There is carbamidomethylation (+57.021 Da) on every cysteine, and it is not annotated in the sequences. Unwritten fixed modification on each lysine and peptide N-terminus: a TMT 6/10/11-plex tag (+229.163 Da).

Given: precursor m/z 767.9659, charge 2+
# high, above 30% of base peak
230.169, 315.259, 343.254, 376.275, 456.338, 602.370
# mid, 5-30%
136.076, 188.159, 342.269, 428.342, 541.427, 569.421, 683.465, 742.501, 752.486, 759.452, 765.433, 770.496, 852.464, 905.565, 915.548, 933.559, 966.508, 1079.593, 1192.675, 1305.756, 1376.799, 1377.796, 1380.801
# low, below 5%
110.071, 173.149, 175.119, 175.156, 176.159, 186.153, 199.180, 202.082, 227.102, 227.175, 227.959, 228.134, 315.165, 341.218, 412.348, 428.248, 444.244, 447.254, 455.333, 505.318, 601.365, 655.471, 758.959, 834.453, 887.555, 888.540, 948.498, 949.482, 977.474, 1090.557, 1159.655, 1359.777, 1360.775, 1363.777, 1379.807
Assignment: ILINSYPEK [0.99]
Formula: C66[13C]8H121N13[15N]2O19
Theoretical neutral mass: 1533.9172 Da
Matched intensity: 87%
Neutral mass: 1533.917 Da
Order taken from the database: none
Ions assigned: 136.076 -> immonium Y, 199.180 -> internal LI-CO, 202.082 -> internal NS, 227.102 -> internal PE, 227.175 -> internal LI, 228.134 -> internal IN, 230.169 -> tag ion, 315.165 -> internal INS, 315.259 -> a1+, 341.218 -> internal LIN, 343.254 -> b1+, 376.275 -> y1+, 428.248 -> internal LINS, 428.342 -> a2+, 456.338 -> b2+, 505.318 -> y2+, 541.427 -> a3+, 569.421 -> b3+, 602.370 -> y3+, 655.471 -> a4+, 683.465 -> b4+, 742.501 -> a5+, 752.486 -> b5-H2O+, 758.959 -> p-H2O++, 759.452 -> p-NH3++, 765.433 -> y4+, 770.496 -> b5+, 834.453 -> y5-H2O+, 852.464 -> y5+, 905.565 -> a6+, 915.548 -> b6-H2O+, 933.559 -> b6+, 948.498 -> y6-H2O+, 949.482 -> y6-NH3+, 966.508 -> y6+, 1079.593 -> y7+, 1159.655 -> b8+, 1192.675 -> y8+

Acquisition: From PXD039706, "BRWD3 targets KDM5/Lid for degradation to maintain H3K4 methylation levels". The sample analysed here came from Drosophila melanogaster. Sample details: material: embryos; time: 18-24 h after egg laying; extract: anti-HA immunoprecipitation; mixed conditions: BRWD3-HA IP and Oregon-R control IP, 3 replicates each. Enzymatic digestion was performed using trypsin. Data were collected with HCD fragmentation on Orbitrap Fusion.